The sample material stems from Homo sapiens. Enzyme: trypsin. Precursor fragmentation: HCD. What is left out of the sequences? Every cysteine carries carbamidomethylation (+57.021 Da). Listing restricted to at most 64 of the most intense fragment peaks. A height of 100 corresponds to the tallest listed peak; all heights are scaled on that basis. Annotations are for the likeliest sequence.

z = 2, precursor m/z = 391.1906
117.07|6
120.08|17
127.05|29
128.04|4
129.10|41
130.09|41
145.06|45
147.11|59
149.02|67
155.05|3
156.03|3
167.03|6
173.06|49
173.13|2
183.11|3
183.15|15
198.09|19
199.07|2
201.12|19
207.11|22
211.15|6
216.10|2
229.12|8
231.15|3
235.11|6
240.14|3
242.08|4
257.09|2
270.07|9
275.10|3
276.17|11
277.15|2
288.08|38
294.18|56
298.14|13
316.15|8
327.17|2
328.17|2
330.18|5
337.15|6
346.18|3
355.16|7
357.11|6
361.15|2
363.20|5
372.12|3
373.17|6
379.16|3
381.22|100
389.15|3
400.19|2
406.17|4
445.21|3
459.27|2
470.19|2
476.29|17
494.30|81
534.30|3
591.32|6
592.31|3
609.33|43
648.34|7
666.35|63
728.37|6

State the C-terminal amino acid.
That is lysine (K).

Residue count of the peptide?
Peptide length = 7 residues.

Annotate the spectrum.
147.11 (y1), 294.18 (y2), 381.22 (y3), 494.30 (y4), 609.33 (y5), 666.35 (y6), 173.06 (b2), 288.08 (b3), 129.10 (y1-H2O), 130.09 (y1-NH3), 276.17 (y2-H2O), 363.20 (y3-H2O), 476.29 (y4-H2O), 591.32 (y5-H2O), 648.34 (y6-H2O), 155.05 (b2-H2O), 156.03 (b2-NH3), 270.07 (b3-H2O), 470.19 (b5-H2O), 145.06 (a2), 173.13 (int LS-CO), 183.11 (int LS-H2O), 201.12 (int LS), 207.11 (int SF-CO), 229.12 (int DL), 235.11 (int SF), 298.14 (int DLS-H2O), 316.15 (int DLS), 373.17 (int GDLS), 120.08 (imm. F)

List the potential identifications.
N[Deamidated]GDLSFK [confident, 99%]

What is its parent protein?
Glucosamine-6-phosphate deaminase 1 (GNPDA1, P46926), residues 58 to 64 (shared; other genes: 1).

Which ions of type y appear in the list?
y1, y2, y3, y4, y5 and y6.

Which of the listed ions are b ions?
b2 and b3.